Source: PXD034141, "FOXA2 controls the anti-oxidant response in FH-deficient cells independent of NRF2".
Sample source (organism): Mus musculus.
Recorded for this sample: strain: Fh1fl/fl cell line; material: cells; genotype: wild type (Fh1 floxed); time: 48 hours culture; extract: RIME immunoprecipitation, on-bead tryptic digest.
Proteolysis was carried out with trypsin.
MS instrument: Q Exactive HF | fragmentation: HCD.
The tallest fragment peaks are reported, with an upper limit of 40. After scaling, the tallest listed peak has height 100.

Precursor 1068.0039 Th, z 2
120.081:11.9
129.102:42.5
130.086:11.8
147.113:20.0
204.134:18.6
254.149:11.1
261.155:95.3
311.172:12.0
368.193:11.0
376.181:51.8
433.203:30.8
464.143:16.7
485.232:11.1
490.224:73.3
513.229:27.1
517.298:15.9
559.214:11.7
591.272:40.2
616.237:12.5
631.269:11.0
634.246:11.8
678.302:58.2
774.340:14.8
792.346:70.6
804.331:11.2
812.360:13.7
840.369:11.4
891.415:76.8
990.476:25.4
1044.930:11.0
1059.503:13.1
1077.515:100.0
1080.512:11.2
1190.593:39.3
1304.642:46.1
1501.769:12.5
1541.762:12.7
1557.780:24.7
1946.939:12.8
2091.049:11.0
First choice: LSGDGM(+15.99)GPVNISVVNSTGGN(+0.98)GGK with an M+1 precursor, strong, 90%
PTMs: oxidation on M6 and deamidation on N20 | Theoretical neutral mass: 2133.0008 Da | Intensity explained: 86% | Protein: Keratin, type II cytoskeletal 7 (Krt7, Q9DCV7) | Taxon: Mus musculus | Neutral mass: 2133.993 Da (M+1 peak) | Residues the ladder does not order: L1-M6, P8-V9
Annotation:
1077.515 → y12
261.155 → y3
891.415 → y10
490.224 → y6
792.346 → y9
678.302 → y8
376.181 → y4
1304.642 → y14
129.102 → y1-H2O
591.272 → y7
1190.593 → y13
433.203 → y5
513.229 → b6-CH4SO
990.476 → y11
1557.780 → y17
147.113 → y1
204.134 → y2
774.340 → y9-H2O
812.360 → b9-H2O
1059.503 → y12-H2O
616.237 → b7-H2O
311.172 → internal-PVN
634.246 → b7
130.086 → y1-NH3
559.214 → b6-H2O
254.149 → internal-GPV
368.193 → internal-GPVN